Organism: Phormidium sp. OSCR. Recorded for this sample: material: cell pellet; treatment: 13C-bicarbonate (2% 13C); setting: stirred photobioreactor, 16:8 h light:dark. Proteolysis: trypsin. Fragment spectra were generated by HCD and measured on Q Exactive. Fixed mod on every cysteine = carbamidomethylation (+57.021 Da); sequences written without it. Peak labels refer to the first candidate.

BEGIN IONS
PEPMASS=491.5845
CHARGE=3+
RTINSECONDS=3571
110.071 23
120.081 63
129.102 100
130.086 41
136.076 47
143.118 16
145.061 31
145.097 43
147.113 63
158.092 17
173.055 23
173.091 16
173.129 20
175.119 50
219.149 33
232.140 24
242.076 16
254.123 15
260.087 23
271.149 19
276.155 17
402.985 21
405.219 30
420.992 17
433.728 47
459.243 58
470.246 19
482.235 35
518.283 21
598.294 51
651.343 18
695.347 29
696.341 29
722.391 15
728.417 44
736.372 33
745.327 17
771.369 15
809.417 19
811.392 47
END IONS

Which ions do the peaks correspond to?
- 147.113: y1
- 276.155: y2
- 518.283: y4
- 728.417: y6
- 271.149: b2
- 598.294: b5
- 745.327: b6
- 129.102: y1-H2O
- 130.086: y1-NH3
- 254.123: b2-NH3

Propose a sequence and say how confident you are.
NRPTEM(+15.99)PLIEEK
Chance of being right: 99%
Other candidates: n/a

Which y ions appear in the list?
y1, y2, y4 and y6.

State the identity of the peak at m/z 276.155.
mz=276.155; ion=y2; description=the last 2 residues (EK), charge 1+

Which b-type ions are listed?
b2, b5 and b6.